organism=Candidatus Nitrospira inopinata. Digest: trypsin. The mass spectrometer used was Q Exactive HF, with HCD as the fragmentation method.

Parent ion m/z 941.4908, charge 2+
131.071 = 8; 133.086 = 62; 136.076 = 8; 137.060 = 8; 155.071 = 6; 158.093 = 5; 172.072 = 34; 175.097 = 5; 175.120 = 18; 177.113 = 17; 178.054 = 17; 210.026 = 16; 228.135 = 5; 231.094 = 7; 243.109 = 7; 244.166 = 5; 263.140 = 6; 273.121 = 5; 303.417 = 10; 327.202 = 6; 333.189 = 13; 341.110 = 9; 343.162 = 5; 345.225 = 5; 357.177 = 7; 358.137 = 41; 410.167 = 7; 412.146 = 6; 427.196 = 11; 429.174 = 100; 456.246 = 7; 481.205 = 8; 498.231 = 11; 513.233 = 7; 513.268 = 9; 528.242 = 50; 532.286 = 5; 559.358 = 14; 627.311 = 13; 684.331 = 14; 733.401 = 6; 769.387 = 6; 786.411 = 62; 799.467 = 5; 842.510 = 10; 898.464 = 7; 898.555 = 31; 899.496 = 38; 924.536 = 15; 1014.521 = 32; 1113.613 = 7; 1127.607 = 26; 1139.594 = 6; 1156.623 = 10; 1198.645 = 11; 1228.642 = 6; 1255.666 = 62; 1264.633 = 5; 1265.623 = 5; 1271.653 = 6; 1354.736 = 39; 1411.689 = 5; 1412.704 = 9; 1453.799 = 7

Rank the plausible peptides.
(carb)-QADAVVGAIDIPIQDASR [0.90]

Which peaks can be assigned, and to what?
y1-NH3 = 158.093, b1 = 172.072, y1 = 175.120, VGA internal = 228.135, b2 = 243.109, AVVG internal = 327.202, y3 = 333.189, b3-NH3 = 341.110, IQD internal = 357.177, b3 = 358.137, b4-NH3 = 412.146, b4 = 429.174, b5 = 528.242, b6 = 627.311, b7 = 684.331, y7-NH3 = 769.387, y7 = 786.411, y8 = 899.496, y9 = 1014.521, y10 = 1127.607, y11 = 1198.645, y12 = 1255.666, y13 = 1354.736, y14 = 1453.799